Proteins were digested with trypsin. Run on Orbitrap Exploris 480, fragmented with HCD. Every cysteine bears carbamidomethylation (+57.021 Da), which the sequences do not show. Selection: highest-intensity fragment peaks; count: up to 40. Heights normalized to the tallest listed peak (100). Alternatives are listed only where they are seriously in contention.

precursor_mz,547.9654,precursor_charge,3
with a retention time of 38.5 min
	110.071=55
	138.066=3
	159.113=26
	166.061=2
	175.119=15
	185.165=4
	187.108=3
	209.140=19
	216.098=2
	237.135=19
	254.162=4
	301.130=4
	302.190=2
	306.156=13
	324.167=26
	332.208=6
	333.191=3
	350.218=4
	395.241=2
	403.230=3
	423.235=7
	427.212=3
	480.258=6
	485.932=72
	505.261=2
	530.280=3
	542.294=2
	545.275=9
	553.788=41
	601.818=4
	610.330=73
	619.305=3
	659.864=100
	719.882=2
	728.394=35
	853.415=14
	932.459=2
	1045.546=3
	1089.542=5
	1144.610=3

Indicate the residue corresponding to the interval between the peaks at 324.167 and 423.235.
The separation is 99.068, consistent with valine (V) at residue mass 99.068.

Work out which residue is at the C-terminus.
Arginine, written R.

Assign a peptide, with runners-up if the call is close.
SVHVIPRPHSEVER
Assignment confidence: firm

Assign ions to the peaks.
  175.12 y1
  403.23 y3
  619.31 y5
  853.42 y7
  427.21 y7²⁺
  505.26 y8²⁺
  553.79 y9²⁺
  610.33 y10²⁺
  659.86 y11²⁺
  728.39 y12²⁺
  485.93 y12³⁺
  187.11 b2
  324.17 b3
  423.24 b4
  395.24 b7²⁺
  1089.54 y9-NH3
  545.28 y9-NH3²⁺
  601.82 y10-NH3²⁺
  719.88 y12-NH3²⁺
  306.16 b3-H2O
  159.11 a2
  542.29 prec-NH3³⁺
  209.14 internal VH-CO
  237.14 internal VH
  254.16 internal PR
  350.22 internal HVI
  110.07 imm(H)